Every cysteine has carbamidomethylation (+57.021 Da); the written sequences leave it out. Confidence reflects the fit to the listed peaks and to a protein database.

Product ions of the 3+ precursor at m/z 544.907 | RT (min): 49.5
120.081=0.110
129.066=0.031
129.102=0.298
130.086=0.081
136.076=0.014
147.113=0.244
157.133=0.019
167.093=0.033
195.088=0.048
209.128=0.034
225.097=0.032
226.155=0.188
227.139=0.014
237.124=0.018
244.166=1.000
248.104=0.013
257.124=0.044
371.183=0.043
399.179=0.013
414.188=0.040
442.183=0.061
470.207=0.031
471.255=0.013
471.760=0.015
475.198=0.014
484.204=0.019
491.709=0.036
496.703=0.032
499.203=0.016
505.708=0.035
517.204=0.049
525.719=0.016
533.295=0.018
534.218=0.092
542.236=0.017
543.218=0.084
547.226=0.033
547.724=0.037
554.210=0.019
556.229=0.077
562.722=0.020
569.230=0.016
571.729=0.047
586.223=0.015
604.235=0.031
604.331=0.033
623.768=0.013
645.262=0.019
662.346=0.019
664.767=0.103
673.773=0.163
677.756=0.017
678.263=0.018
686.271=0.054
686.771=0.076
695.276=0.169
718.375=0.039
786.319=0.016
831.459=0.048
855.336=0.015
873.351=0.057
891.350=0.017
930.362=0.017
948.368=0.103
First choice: (carb)-GFGHGGTESHTYDPK
Estimated confidence: fairly confident, 85%
Other possibilities: nothing close
Modified residues: carbamylation on the N-terminus | Theoretical neutral mass: 1631.6964 Da | Matched intensity: 69% | Bond coverage: 9 of 14 | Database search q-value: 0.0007 | Measured neutral mass: 1631.699 Da | Residues the ladder does not order: G1-F2, G3-H4, T7-E8, T11-D13
What each peak is: 120.081 -> Imm-F; 129.102 -> y(1)-H2O; 130.086 -> y(1)-NH3; 136.076 -> Imm-Y; 147.113 -> y(1); 167.093 -> internal GH-CO; 195.088 -> internal GH; 225.097 -> internal SH; 226.155 -> y(2)-H2O; 227.139 -> y(2)-NH3; 244.166 -> y(2); 248.104 -> b(2); 399.179 -> internal FGHG; 414.188 -> a(4); 442.183 -> b(4); 496.703 -> b(10)-H2O 2+; 499.203 -> b(5); 505.708 -> b(10) 2+; 517.204 -> internal HTYD; 547.226 -> b(11)-H2O 2+; 547.724 -> b(11)-H2O 2+ isotope; 556.229 -> b(6); 686.271 -> b(13)-H2O 2+; 686.771 -> b(13)-H2O 2+ isotope; 695.276 -> b(13) 2+; 786.319 -> b(8); 855.336 -> b(9)-H2O; 873.351 -> b(9)

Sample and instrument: The sample under study is from Nematostella vectensis. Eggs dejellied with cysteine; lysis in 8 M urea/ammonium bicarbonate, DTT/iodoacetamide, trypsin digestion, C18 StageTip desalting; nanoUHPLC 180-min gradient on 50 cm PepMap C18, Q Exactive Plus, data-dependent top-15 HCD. For digestion, trypsin was used. How were the ions fragmented? By HCD.